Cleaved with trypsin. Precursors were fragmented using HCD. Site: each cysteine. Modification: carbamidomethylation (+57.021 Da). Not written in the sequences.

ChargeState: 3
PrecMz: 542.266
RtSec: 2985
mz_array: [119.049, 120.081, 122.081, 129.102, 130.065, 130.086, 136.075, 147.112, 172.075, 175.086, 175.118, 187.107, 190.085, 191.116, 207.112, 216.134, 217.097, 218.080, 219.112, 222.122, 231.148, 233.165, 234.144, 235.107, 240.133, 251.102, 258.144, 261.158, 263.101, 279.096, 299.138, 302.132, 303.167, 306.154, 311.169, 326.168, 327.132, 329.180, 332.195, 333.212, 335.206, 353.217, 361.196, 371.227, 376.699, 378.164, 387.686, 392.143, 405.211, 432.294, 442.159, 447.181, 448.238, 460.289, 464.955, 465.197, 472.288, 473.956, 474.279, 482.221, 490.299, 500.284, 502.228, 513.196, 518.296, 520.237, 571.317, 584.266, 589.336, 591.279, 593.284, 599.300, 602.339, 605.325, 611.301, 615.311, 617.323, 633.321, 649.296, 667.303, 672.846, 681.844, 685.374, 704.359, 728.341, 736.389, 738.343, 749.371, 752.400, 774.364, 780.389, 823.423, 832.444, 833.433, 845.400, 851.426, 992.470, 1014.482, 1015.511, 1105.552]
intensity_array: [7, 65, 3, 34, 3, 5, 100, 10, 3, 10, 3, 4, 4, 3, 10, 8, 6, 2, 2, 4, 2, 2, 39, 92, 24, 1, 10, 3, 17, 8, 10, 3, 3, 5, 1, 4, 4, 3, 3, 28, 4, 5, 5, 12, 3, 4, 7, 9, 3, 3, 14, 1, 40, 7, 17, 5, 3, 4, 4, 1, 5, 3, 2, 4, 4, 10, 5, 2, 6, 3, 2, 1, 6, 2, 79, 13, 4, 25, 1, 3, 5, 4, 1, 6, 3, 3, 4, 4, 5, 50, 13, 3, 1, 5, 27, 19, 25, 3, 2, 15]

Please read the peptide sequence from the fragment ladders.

The uncharged mass of the precursor at m/z 542.266 (3+) is 1623.776 Da.

y ladder, read from the C-terminal end, beginning with water plus a proton (19.018):
y1 147.112: +128.094 = K
y2 234.144: +87.032 = S
y3 333.212: +99.068 = V
y4 448.238: +115.026 = D
y5 611.301: +163.063 = Y
y6 774.364: +163.063 = Y
y7 845.400: +71.036 = A
y8 992.470: +147.070 = F
y9 1105.552: +113.082 = L/I
Difference between MH+ and the last y ion: 519.23 = a gap of unknown composition

b series, N-terminal end first, starting from the mass of a proton (1.007):
b2 263.101: +262.094 = a gap consistent with D + F, or M + M
b3 392.143: +129.042 = E
b4 520.237: +128.094 = K
b5 633.321: +113.084 = L/I
b6 780.389: +147.068 = F
b7 851.426: +71.037 = A
b8 1014.482: +163.056 = Y

Together the steps give [262.094 Da]EKLFAYYDVSK, with each open stretch written as its mass. Leu and Ile weigh the same, so both are written L.

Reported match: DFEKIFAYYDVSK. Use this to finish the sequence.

262.094 Da is DF, whose residues add up to 262.095.
Total: 1623.782 Da calculated, 1623.776 Da from the precursor.

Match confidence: secure, 99%
Peak assignments: {"imm. Y": 136.08, "a2+": 235.11, "y5+": 611.30, "imm. F": 120.08, "y6+": 774.36, "y4+": 448.24, "y2+": 234.14, "y1-H2O+": 129.10, "y3+": 333.21, "y7+": 845.40, "y8+": 992.47, "b5+": 633.32, "internal EK-H2O": 240.13, "b7+": 851.43, "b2+": 263.10, "y9+": 1105.55, "internal YYD": 442.16, "b5-H2O+": 615.31, "b6+": 780.39, "internal EKI": 371.23, "y1+": 147.11, "internal EK": 258.14, "b4+": 520.24, "internal YY-CO": 299.14, "b3+": 392.14, "internal YD": 279.10, "y2-H2O+": 216.13, "y6++": 387.69, "internal KIFA": 460.29, "y1-NH3+": 130.09, "y5++": 306.15, "internal YDVS": 465.20, "internal EKI-H2O": 353.22, "y11-H2O++": 672.85, "y11++": 681.84, "internal FEKI": 518.30, "y10++": 617.32, "internal VS": 187.11, "internal YDV": 378.16, "internal AYYD": 513.20, "internal YY": 327.13, "b8+": 1014.48, "internal FEK": 405.21, "internal FA-CO": 191.12, "internal IF": 261.16, "internal IFA": 332.20, "internal DVS": 302.13, "b4-H2O+": 502.23, "a5+": 605.33, "internal IF-CO": 233.17, "internal FA": 219.11, "internal YD-CO": 251.10}